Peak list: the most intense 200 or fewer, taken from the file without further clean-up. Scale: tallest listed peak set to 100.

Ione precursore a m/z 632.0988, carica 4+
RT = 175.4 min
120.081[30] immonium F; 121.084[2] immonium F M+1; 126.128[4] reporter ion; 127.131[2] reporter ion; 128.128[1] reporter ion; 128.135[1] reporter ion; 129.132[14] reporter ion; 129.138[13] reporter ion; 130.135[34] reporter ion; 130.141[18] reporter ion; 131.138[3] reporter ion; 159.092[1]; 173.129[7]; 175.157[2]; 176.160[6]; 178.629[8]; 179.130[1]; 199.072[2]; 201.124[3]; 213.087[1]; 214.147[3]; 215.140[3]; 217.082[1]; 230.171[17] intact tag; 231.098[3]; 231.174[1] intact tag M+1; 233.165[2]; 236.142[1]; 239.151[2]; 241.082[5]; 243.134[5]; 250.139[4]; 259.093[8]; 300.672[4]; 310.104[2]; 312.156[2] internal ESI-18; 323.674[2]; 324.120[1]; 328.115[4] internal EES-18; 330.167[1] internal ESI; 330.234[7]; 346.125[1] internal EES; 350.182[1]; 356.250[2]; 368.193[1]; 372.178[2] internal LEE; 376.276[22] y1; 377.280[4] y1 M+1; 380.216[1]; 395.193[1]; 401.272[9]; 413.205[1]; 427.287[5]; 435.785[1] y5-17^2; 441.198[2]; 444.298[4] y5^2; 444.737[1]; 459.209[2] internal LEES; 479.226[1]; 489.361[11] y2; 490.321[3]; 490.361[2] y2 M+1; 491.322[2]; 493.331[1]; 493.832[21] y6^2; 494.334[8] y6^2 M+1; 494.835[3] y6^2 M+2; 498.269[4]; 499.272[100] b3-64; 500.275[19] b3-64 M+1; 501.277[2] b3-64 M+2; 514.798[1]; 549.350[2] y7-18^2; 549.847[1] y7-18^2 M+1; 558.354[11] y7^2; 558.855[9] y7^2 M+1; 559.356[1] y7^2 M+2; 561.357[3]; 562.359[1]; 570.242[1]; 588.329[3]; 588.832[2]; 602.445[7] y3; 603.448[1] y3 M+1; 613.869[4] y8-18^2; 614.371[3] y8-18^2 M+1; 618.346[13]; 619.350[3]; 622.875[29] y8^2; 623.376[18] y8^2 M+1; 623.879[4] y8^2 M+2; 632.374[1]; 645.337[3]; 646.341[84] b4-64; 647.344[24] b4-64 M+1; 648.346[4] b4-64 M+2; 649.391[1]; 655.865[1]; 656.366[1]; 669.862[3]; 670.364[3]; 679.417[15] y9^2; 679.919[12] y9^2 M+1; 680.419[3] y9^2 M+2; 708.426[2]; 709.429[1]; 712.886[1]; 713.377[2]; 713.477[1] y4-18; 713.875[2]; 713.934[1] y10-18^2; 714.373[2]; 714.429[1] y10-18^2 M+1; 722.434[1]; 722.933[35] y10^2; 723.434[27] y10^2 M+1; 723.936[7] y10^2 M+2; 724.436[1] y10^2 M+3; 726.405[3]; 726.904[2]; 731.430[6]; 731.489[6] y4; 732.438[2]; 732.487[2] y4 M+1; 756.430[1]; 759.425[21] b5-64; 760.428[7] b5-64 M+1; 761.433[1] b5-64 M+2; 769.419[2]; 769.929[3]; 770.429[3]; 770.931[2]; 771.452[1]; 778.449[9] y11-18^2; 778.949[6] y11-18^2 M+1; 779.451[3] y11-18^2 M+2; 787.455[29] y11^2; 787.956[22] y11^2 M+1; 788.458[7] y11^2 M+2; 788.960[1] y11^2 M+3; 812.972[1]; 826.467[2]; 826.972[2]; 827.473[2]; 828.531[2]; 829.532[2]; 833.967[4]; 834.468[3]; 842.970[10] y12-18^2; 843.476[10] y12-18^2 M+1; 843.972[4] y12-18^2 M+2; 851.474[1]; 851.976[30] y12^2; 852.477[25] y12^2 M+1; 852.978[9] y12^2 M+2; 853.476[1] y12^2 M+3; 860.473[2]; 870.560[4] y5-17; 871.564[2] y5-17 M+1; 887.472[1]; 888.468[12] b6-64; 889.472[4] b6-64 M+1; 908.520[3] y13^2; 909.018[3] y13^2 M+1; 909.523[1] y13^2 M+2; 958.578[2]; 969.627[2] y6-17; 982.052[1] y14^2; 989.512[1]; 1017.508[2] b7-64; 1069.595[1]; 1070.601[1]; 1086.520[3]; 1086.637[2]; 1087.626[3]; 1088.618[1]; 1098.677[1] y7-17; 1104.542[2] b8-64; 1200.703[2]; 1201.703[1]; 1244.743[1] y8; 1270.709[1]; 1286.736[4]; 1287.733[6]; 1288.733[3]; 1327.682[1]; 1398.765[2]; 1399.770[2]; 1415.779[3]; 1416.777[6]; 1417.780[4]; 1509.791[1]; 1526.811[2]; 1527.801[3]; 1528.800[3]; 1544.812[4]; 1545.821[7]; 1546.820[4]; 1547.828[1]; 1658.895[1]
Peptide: [+229.1629]-M[+15.9949]ADFLEESIEEVRELIK[+229.1629]
Estimated probability: 90%
Formula: C106[13C]8H187N23[15N]2O36S
Theoretical neutral mass: 2524.3500 Da
Share of listed intensity explained: 75%
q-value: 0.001
From protein: Fer-1-like protein 6 (FER1L6, Q2WGJ9)
Location: 603-619
Species: Homo sapiens

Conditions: The sample comes from Homo sapiens. Sample details: material: lung tissue; clinical group: never-smoker lung adenocarcinoma without EGFR or ALK alteration; extract: tryptic peptides, high-pH reversed-phase fraction, global proteome; fraction: 14. The proteins had been digested by trypsin. How were the spectra acquired? On Q Exactive, using HCD.